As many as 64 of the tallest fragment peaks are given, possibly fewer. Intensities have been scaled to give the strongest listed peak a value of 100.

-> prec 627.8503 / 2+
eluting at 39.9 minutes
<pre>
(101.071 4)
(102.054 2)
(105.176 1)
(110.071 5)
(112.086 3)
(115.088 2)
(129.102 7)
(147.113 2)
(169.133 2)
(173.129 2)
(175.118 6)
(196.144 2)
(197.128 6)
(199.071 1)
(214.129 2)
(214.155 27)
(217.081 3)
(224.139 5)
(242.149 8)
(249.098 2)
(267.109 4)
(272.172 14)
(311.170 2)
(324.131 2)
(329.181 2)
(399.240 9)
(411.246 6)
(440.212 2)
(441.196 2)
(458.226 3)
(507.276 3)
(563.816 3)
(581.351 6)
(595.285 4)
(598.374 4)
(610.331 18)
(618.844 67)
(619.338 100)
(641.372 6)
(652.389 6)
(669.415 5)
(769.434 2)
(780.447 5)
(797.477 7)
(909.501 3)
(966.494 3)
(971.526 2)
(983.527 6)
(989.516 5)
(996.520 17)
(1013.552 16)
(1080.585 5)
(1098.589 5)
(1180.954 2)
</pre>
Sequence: QISEQAGIRPR
Match confidence: 0.99
PTMs: none; Monoisotopic mass: 1253.6840 Da; Mass error: +1.6 ppm; Share of listed intensity explained: 81%; Bonds covered: 8 of 10; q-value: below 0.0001; Order not fixed by the main ion series: G7-R9
Labelled peaks: 175.118 [y1]; 272.172 [y2]; 598.374 [y5]; 669.415 [y6]; 797.477 [y7]; 399.240 [y7(2+)]; 1013.552 [y9]; 507.276 [y9(2+)]; 563.816 [y10(2+)]; 242.149 [b2]; 329.181 [b3]; 458.226 [b4]; 983.527 [b9]; 1080.585 [b10]; 411.246 [y3-NH3]; 581.351 [y5-NH3]; 652.389 [y6-NH3]; 780.447 [y7-NH3]; 909.501 [y8-NH3]; 996.520 [y9-NH3]; 224.139 [b2-H2O]; 311.170 [b3-H2O]; 440.212 [b4-H2O]; 441.196 [b4-NH3]; 966.494 [b9-NH3]; 101.071 [a1]; 214.155 [a2]; 618.844 [precursor-H2O(2+)]; 619.338 [precursor-NH3(2+)]; 199.071 [int SE-H2O]; 217.081 [int SE]; 102.054 [immonium E]; 112.086 [immonium R-NH3]

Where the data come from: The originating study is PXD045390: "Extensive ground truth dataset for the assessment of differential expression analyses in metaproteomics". enzyme=trypsin. Mass spectrometer: Orbitrap Exploris 480. Fragmentation method: HCD.